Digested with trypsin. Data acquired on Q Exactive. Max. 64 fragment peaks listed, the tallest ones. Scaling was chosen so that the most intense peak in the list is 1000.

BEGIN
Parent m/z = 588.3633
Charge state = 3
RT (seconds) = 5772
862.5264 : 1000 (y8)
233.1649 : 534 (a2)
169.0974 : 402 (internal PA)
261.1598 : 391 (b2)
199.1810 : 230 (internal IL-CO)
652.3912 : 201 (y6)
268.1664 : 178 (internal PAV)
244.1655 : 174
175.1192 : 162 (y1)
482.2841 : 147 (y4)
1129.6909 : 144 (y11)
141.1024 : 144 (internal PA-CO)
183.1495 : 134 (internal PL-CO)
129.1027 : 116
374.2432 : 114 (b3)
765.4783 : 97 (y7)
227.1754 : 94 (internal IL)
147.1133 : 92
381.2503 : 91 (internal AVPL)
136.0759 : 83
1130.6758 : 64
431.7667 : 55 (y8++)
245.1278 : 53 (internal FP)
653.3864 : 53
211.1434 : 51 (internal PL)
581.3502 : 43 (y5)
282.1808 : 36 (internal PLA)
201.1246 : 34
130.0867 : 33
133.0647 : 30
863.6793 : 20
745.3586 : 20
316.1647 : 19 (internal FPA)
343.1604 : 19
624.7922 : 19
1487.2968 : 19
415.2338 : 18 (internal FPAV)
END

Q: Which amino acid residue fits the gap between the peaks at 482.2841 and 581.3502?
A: The gap equals 99.0661 and corresponds to valine (V), which has a residue mass of 99.0684.

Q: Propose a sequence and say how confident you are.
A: LFILFPAVPLAVVAHR
How sure: 99%
Other candidates: none close

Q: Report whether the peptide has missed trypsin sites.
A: Zero missed sites.

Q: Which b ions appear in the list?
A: b2 and b3.

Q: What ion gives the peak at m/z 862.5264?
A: Identity of m/z 862.5264: y8 - the last 8 residues (PLAVVAHR), charge 1+.

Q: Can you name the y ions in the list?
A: y1, y4, y5, y6, y7, y8 and y11.